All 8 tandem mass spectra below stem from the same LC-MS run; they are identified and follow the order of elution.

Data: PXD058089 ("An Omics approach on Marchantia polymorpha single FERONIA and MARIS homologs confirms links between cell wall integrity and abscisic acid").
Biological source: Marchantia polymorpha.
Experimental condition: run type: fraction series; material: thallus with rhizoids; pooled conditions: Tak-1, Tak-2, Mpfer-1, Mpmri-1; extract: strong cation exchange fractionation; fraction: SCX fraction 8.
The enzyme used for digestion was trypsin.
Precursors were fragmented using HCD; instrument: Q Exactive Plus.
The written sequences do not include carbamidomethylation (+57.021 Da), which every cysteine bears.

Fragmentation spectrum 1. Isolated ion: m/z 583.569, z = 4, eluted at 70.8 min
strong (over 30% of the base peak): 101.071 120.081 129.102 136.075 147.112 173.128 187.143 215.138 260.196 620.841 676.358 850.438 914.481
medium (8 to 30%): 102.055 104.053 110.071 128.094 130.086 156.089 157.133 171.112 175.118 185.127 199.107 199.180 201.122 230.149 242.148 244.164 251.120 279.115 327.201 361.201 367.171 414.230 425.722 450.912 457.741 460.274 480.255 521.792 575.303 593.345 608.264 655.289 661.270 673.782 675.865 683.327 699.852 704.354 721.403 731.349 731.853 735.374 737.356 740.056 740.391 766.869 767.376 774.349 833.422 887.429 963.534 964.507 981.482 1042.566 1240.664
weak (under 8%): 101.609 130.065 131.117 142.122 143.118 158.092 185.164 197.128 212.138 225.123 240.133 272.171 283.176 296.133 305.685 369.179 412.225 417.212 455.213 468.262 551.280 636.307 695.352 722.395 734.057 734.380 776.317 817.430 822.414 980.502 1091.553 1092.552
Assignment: ITGHALQELQPTKPLEDAEIK (99%)
PTMs: none | Cleavages seen: 16 of 20 | Residues whose order the peaks leave open: G3-A5, P11-T12, A18-E19
Peak labels: {"y_1": 147.112, "y_2": 260.196, "y_4": 460.274, "y_5": 575.303, "y_6": 704.354, "y_7": 817.430, "y_8": 914.481, "y_8^2+": 457.741, "y_9": 1042.566, "y_9^2+": 521.792, "y_11": 1240.664, "y_11^2+": 620.841, "y_11^3+": 414.230, "y_20^3+": 740.056, "b_2": 215.138, "b_5": 480.255, "b_6": 593.345, "b_7": 721.403, "b_7^2+": 361.201, "b_8": 850.438, "b_8^2+": 425.722, "b_9": 963.534, "y_1-H2O": 129.102, "y_1-NH3": 130.086, "y_12-H2O^2+": 675.865, "y_12-NH3^2+": 676.358, "b_2-H2O": 197.128, "b_8-NH3": 833.422, "b_8-NH3^2+": 417.212, "a_2": 187.143, "a_3": 244.164, "int AL-CO": 157.133, "int PT-CO": 171.112, "int AL": 185.127, "int PT": 199.107, "int TK-H2O": 212.138, "int TK": 230.149, "int LQ": 242.148, "int TGH": 296.133, "int PTK": 327.201, "int TGHA": 367.171, "int PLED": 455.213, "int PLEDAE": 655.289, "immonium Q": 101.071, "immonium E": 102.055, "immonium H": 110.071, "y_20^3+ isotope": 740.391}

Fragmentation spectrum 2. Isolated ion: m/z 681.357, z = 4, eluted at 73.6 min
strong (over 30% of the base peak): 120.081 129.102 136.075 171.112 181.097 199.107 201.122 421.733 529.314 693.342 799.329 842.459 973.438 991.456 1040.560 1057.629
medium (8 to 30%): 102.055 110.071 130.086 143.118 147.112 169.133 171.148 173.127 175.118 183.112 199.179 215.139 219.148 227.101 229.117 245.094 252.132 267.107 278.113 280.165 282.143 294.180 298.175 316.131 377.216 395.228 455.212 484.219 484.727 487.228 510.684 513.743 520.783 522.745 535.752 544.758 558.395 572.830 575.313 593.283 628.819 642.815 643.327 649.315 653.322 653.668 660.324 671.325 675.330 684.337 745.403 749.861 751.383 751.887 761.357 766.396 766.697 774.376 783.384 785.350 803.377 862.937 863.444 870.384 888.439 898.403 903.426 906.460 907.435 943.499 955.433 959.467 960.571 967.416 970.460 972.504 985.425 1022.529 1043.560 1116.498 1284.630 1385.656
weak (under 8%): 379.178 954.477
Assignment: EHLQHASSTPPVTPTVPTPELDIQK (99%)
PTMs: none | Cleavages seen: 12 of 24 | Residues whose order the peaks leave open: E1-H2, L3-S7, S8-T9, P14-V16, E20-Q24
Peak labels: {"y_1": 147.112, "y_6": 745.403, "y_7": 842.459, "y_7^2+": 421.733, "y_8": 943.499, "y_9": 1040.560, "y_9^2+": 520.783, "b_2": 267.107, "b_7": 803.377, "b_9": 991.456, "b_10^2+": 544.758, "b_11^2+": 593.283, "b_12": 1284.630, "b_12^2+": 642.815, "b_13^2+": 693.342, "y_1-H2O": 129.102, "y_1-NH3": 130.086, "b_9-H2O": 973.438, "b_9-H2O^2+": 487.228, "b_10-H2O^2+": 535.752, "b_13-H2O^2+": 684.337, "b_15-H2O^2+": 783.384, "a_1": 102.055, "int PVT-H2O": 280.165, "int PPV": 294.180, "int PVT": 298.175, "int TPPV": 395.228, "int PELD": 455.212, "immonium H": 110.071}

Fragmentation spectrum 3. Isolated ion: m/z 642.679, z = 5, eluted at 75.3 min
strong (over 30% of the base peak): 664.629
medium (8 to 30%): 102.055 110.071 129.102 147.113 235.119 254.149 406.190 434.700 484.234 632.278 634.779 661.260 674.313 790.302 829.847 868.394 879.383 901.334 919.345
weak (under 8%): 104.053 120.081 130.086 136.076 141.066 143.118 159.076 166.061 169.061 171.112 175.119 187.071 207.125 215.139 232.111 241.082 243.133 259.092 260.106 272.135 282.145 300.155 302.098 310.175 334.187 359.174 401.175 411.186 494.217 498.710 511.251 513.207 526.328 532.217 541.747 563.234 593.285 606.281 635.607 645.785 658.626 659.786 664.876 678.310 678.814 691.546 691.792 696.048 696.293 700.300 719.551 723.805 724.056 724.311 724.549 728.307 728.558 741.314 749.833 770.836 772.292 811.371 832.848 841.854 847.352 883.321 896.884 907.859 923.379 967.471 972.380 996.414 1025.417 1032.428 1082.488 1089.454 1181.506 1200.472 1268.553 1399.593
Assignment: EGLEEEMERDPHVCVMGEDVGHYGGSYK (99%)
PTMs: only the fixed ones | Cleavages seen: 17 of 27 | Residues whose order the peaks leave open: E1-G2, E4-D10, G17-E18, G24-S26
Peak labels: {"y_1": 147.113, "y_2": 310.175, "y_5": 511.251, "y_6": 674.313, "y_7": 811.371, "y_7^2+": 406.190, "y_8": 868.394, "y_8^2+": 434.700, "y_9^2+": 484.234, "y_10": 1082.488, "y_10^2+": 541.747, "y_12": 1268.553, "y_12^2+": 634.779, "y_13": 1399.593, "y_13^2+": 700.300, "y_14^2+": 749.833, "y_15^2+": 829.847, "y_16^2+": 879.383, "y_17^3+": 632.278, "y_18^3+": 664.629, "b_2": 187.071, "b_3": 300.155, "y_1-H2O": 129.102, "y_1-NH3": 130.086, "y_13-NH3^2+": 691.792, "y_14-NH3^2+": 741.314, "b_2-H2O": 169.061, "b_3-H2O": 282.145, "b_4-H2O": 411.186, "b_10-H2O": 1200.472, "b_14-H2O^2+": 847.352, "b_15-H2O^2+": 896.884, "a_1": 102.055, "a_2": 159.076, "int GL-CO": 143.118, "int GL": 171.112, "int PH-CO": 207.125, "int LE-CO": 215.139, "int VC-CO": 232.111, "int PH": 235.119, "int EE-H2O": 241.082, "int LE": 243.133, "int EE": 259.092, "int VC": 260.106, "int RD": 272.135, "int GED": 302.098, "int PHV": 334.187, "int VCV": 359.174, "int ERD": 401.175, "int PHVC": 494.217, "int MERD": 532.217, "int PHVCV": 593.285, "immonium M": 104.053, "immonium H": 110.071, "immonium Y": 136.076}

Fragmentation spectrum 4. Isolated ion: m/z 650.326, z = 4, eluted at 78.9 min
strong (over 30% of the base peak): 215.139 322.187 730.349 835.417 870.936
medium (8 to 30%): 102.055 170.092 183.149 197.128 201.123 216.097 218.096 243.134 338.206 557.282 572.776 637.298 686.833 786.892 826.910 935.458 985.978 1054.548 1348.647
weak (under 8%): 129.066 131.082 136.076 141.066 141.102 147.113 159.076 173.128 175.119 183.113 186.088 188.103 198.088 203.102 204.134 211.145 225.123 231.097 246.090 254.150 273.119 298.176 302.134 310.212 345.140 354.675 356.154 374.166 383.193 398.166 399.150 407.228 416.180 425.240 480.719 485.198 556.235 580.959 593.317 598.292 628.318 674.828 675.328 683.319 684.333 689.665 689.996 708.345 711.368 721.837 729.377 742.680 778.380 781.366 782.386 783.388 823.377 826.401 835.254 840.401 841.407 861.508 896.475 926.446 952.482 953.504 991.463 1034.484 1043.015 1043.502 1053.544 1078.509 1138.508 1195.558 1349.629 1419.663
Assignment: EILSANTEAPLSVEALHDDRDFR (99%)
PTMs: none | Cleavages seen: 16 of 22 | Residues whose order the peaks leave open: E1-I2, L3-N6, A15-L16, R20-D21
Peak labels: {"y_1": 175.119, "y_2": 322.187, "y_4": 593.317, "y_5": 708.345, "y_5^2+": 354.675, "y_6": 823.377, "y_7^2+": 480.719, "y_9^2+": 572.776, "y_10^2+": 637.298, "y_11^2+": 686.833, "y_12^2+": 730.349, "y_13^2+": 786.892, "y_14^2+": 835.417, "y_14^3+": 557.282, "y_15^2+": 870.936, "y_15^3+": 580.959, "y_16^2+": 935.458, "y_17^2+": 985.978, "b_2": 243.134, "b_7": 729.377, "y_12-NH3^2+": 721.837, "y_13-NH3^2+": 778.380, "y_14-NH3^2+": 826.910, "y_16-H2O^2+": 926.446, "y_18-NH3^2+": 1034.484, "b_2-H2O": 225.123, "b_3-H2O": 338.206, "b_4-H2O": 425.240, "b_7-H2O": 711.368, "b_8-H2O": 840.401, "a_1": 102.055, "a_2": 215.139, "int SA-CO": 131.082, "int SA-H2O": 141.066, "int SA": 159.076, "int LS-CO": 173.128, "int LS-H2O": 183.113, "int PL-CO": 183.149, "int AN": 186.088, "int NT-CO": 188.103, "int NT-H2O": 198.088, "int LS": 201.123, "int TE-CO": 203.102, "int PL": 211.145, "int NT": 216.097, "int TE": 231.097, "int SAN": 273.119, "int PLS": 298.176, "int TEA": 302.134, "int NTE": 345.140, "int SANT": 374.166, "int ANTE": 416.180, "b_8-H2O isotope": 841.407}

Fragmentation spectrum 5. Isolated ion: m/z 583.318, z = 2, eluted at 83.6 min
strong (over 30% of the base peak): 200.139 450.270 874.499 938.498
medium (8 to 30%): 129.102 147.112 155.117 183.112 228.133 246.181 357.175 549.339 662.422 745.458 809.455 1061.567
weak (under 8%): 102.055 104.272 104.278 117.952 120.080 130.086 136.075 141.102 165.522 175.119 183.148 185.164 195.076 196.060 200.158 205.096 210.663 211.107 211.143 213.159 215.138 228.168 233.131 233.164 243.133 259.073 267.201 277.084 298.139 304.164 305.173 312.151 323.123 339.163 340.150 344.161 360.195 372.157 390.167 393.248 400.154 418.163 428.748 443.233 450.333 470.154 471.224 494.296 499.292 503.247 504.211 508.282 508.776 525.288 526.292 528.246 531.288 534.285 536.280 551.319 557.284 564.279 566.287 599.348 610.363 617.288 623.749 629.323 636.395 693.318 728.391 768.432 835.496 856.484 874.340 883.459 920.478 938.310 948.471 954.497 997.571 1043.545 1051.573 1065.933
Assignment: NLEM[Oxidation]LVGFVK (99%)
PTMs: oxidation on M4 | Cleavages seen: 9 of 9 | Residues whose order the peaks leave open: none
Peak labels: {"y_1": 147.112, "y_2": 246.181, "y_3": 393.248, "y_4": 450.270, "y_5": 549.339, "y_6": 662.422, "y_7": 809.455, "y_8": 938.498, "y_9": 1051.573, "y_9^2+": 526.292, "b_2": 228.133, "b_3": 357.175, "b_4": 504.211, "b_5": 617.288, "y_1-H2O": 129.102, "y_1-NH3": 130.086, "y_2-H2O": 228.168, "y_7-CH4SO": 745.458, "y_8-CH4SO": 874.499, "y_9-CH4SO^2+": 494.296, "b_2-NH3": 211.107, "b_3-H2O": 339.163, "b_3-NH3": 340.150, "a_2": 200.139, "p-CH4SO^2+": 551.319, "int LV-CO": 185.164, "int GF": 205.096, "int LV": 213.159, "int LE-CO": 215.138, "int LE": 243.133, "int EM[Oxidation]-H2O": 259.073, "int EM[Oxidation]": 277.084, "int VGF": 304.164, "int M[Oxidation]LV": 360.195, "int LEM[Oxidation]-H2O": 372.157, "int LEM[Oxidation]": 390.167, "immonium E": 102.055, "immonium F": 120.080}

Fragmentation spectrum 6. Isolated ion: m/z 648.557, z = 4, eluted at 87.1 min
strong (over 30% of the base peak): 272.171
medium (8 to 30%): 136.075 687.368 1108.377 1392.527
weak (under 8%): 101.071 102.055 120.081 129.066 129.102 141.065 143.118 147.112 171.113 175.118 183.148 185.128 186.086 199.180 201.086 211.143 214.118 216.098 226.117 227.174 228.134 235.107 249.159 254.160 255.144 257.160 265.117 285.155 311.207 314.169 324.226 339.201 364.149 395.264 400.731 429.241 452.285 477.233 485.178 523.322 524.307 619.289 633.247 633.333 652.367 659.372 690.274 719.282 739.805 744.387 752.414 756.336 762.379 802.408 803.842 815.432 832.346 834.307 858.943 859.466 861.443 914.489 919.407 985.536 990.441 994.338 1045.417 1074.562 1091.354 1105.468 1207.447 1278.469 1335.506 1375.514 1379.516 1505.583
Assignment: GAPILAEYLGGAVNCDAYHMTDPR (99%)
PTMs: only the fixed ones | Cleavages seen: 19 of 23 | Residues whose order the peaks leave open: G1-A2, G11-A12, M20-D22
Peak labels: {"y_1": 175.118, "y_2": 272.171, "y_5": 619.289, "y_6": 756.336, "y_7": 919.407, "y_8": 990.441, "y_9": 1105.468, "y_10^2+": 633.247, "y_11^2+": 690.274, "y_12^2+": 739.805, "y_14^2+": 803.842, "y_15^2+": 832.346, "b_2": 129.066, "b_3": 226.117, "b_4": 339.201, "b_5": 452.285, "b_6": 523.322, "b_7": 652.367, "b_8": 815.432, "b_10": 985.536, "y_2-H2O": 254.160, "y_2-NH3": 255.144, "a_2": 101.071, "a_4": 311.207, "int LG-CO": 143.118, "int LG": 171.113, "int PI-CO": 183.148, "int LA": 185.128, "int GGA": 186.086, "int IL-CO": 199.180, "int AE": 201.086, "int PI": 211.143, "int VN": 214.118, "int IL": 227.174, "int LGG": 228.134, "int AY": 235.107, "int AVN": 285.155, "int LAE": 314.169, "int PIL": 324.226, "int AEY": 364.149, "int APIL": 395.264, "int LAEY": 477.233, "int HMTD": 485.178, "int PILAE": 524.307, "int PILAEY": 687.368, "immonium E": 102.055, "immonium Y": 136.075}

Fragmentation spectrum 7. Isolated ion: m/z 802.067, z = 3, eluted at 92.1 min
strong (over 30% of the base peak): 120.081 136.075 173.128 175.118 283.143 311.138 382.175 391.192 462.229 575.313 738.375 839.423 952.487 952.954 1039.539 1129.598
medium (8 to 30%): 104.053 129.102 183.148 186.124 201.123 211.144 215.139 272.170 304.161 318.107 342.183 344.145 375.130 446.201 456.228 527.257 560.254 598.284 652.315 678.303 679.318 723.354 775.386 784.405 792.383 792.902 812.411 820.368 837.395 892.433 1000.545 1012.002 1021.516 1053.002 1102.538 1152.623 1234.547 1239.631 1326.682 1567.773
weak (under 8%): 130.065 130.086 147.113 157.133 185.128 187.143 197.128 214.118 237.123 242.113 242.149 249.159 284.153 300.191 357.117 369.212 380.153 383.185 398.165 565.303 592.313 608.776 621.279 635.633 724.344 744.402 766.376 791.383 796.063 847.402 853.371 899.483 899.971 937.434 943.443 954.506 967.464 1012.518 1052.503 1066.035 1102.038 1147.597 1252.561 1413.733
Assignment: YFAPIMNPGSSSLSLTYLASER (99%)
PTMs: none | Cleavages seen: 15 of 21 | Residues whose order the peaks leave open: Y1-F2, P4-I5, P8-S10, S14-L15
Peak labels: {"y_1": 175.118, "y_2": 304.161, "y_3": 391.192, "y_4": 462.229, "y_5": 575.313, "y_6": 738.375, "y_7": 839.423, "y_9": 1039.539, "y_10": 1152.623, "y_12": 1326.682, "y_15^2+": 784.405, "y_19^2+": 1012.002, "b_2": 311.138, "b_3": 382.175, "b_5": 592.313, "b_6": 723.354, "b_7": 837.395, "b_12": 1252.561, "b_7-NH3": 820.368, "b_12-H2O": 1234.547, "a_2": 283.143, "p-H2O^3+": 796.063, "int LA-CO": 157.133, "int SL-CO": 173.128, "int PI-CO": 183.148, "int LA": 185.128, "int LT-CO": 187.143, "int LT-H2O": 197.128, "int SL": 201.123, "int PI": 211.144, "int LT": 215.139, "int PGS": 242.113, "int PIM": 342.183, "int PIMN": 456.228, "immonium M": 104.053, "immonium F": 120.081, "immonium Y": 136.075}

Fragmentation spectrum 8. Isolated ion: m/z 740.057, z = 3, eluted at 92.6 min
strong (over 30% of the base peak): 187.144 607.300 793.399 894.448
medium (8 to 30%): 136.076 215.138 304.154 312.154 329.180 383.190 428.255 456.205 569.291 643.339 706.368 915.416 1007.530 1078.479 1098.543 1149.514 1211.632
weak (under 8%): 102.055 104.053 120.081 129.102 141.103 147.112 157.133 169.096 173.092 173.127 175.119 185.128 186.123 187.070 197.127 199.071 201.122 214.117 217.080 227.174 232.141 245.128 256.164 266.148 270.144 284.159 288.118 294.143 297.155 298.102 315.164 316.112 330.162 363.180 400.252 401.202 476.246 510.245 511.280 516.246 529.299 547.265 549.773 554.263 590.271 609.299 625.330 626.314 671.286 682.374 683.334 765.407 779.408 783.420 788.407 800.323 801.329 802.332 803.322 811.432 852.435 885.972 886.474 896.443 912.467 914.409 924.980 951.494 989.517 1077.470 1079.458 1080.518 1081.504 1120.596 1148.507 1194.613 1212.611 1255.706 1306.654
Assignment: TLNVTNPATGELLTSVPFMGR (99%)
PTMs: none | Cleavages seen: 18 of 20 | Residues whose order the peaks leave open: T1-L2, P7-A8
Peak labels: {"y_1": 175.119, "y_2": 232.141, "y_3": 363.180, "y_4": 510.245, "y_5": 607.300, "y_5^2+": 304.154, "y_6": 706.368, "y_7": 793.399, "y_8": 894.448, "y_9": 1007.530, "y_10": 1120.596, "y_11^2+": 625.330, "y_15^2+": 788.407, "b_2": 215.138, "b_3": 329.180, "b_4": 428.255, "b_5": 529.299, "b_6": 643.339, "b_8": 811.432, "b_9": 912.467, "b_11": 1098.543, "b_12": 1211.632, "y_5-NH3": 590.271, "y_9-H2O": 989.517, "y_15-H2O^2+": 779.408, "b_2-H2O": 197.127, "b_3-NH3": 312.154, "b_5-H2O": 511.280, "b_6-NH3": 626.314, "b_10-H2O": 951.494, "b_11-H2O": 1080.518, "b_11-NH3": 1081.504, "b_12-NH3": 1194.613, "a_2": 187.144, "a_4": 400.252, "int PA-CO": 141.103, "int PA": 169.096, "int AT": 173.092, "int VT-CO": 173.127, "int NV-CO": 186.123, "int GE": 187.070, "int VT": 201.122, "int NV": 214.117, "int LL": 227.174, "int PF": 245.128, "int SVP-H2O": 266.148, "int PAT": 270.144, "int SVP": 284.159, "int TGE": 288.118, "int NVT-H2O": 297.155, "int NVT": 315.164, "int TGEL": 401.202, "int PATGE": 456.205, "int PATGEL": 569.291, "immonium E": 102.055, "immonium M": 104.053, "immonium F": 120.081}